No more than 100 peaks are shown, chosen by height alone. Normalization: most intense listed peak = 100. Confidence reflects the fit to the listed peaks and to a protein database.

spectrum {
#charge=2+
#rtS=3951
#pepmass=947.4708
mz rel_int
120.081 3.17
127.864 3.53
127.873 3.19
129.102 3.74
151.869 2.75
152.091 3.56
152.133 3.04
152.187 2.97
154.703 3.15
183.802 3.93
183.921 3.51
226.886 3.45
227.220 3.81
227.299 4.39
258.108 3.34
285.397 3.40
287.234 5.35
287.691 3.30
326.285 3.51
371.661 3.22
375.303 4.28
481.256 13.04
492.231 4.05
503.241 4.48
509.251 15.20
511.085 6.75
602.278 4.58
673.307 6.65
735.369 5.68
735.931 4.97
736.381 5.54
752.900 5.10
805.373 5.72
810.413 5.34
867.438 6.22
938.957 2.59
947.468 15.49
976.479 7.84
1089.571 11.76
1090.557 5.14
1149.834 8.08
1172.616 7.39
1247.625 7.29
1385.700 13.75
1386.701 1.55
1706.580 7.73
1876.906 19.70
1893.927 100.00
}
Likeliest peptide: [-17.0265]-QLFHPEQLITGKEDAAN
Certainty: 45%
Next best: [-17.0265]-QIFHPEQLITGKEDAAN, 45%
The sequence fits with Ile and with Leu.
Observed mass: 1892.927 Da
Explained peaks under the best match: 805.37 is y8; 1385.70 is y13; 509.25 is b4; 976.48 is b8; 1089.57 is b9; 1247.63 is b11; 752.90 is b13 2+; 810.41 is b14 2+; 258.11 is y3-NH3; 492.23 is b4-NH3; 1172.62 is b10-H2O; 481.26 is a4; 938.96 is precursor-NH3 2+; 947.47 is precursor 2+; 1893.93 is precursor; 120.08 is imm F; 1386.70 is y13 M+1

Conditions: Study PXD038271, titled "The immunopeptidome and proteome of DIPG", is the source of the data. The sample originates from Homo sapiens. The sample: strain: SU-DIPG35; material: cultured cells; health: diffuse intrinsic pontine glioma; medium: tumor stem medium; extract: HLA-A2 peptide pull-down (BB7.2); method: Q Exactive Plus, nanoLC-MS/MS DDA. These peptides were analyzed without prior protease digestion.